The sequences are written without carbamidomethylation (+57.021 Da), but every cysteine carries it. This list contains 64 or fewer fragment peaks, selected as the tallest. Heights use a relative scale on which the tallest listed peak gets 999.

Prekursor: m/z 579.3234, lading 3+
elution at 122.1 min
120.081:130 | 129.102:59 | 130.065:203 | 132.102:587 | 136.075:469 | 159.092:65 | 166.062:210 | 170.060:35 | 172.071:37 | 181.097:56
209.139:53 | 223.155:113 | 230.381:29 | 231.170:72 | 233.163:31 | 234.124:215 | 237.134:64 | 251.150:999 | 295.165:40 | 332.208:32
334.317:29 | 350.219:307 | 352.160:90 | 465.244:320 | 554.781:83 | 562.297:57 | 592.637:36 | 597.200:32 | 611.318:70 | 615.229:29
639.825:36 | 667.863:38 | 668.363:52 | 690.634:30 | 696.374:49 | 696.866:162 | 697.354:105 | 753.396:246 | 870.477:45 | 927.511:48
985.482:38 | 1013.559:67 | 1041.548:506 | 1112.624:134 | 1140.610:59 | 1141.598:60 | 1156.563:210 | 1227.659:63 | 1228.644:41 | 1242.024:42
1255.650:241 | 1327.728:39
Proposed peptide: LHVDPENFRLLGNVL
Confidence: 99%
Other contenders: none
Chemical formula: C79H126N22O22; Precursor error: +3.8 ppm; Measured neutral mass: 1734.948 Da; Termini: one end was not made by the enzyme; Residues the ladder does not order: L1-H2, E6-R9
Interpreted peaks: y_1 132.102, y_2 231.170, b_2 251.150, b_3 350.219, b_4 465.244, b_5 562.297, b_9^2 554.781, b_10^2 611.318, b_11^2 667.863, b_12^2 696.374, b_13^2 753.396, b_3-18 332.208, a_2 223.155, internal GN 172.071, internal HV-28 209.139, internal HV 237.134, internal HVD 352.160, imm(F) 120.081, b_11^2 13C 668.363

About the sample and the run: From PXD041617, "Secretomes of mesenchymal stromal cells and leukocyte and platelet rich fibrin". Sample origin: Homo sapiens. Conditions of this sample: material: L-PRF conditioned medium; extract: conditioned medium, 3 kDa ultrafiltration. Proteolysis was carried out with trypsin. MS2 spectra: HCD, acquired on LTQ Orbitrap Elite.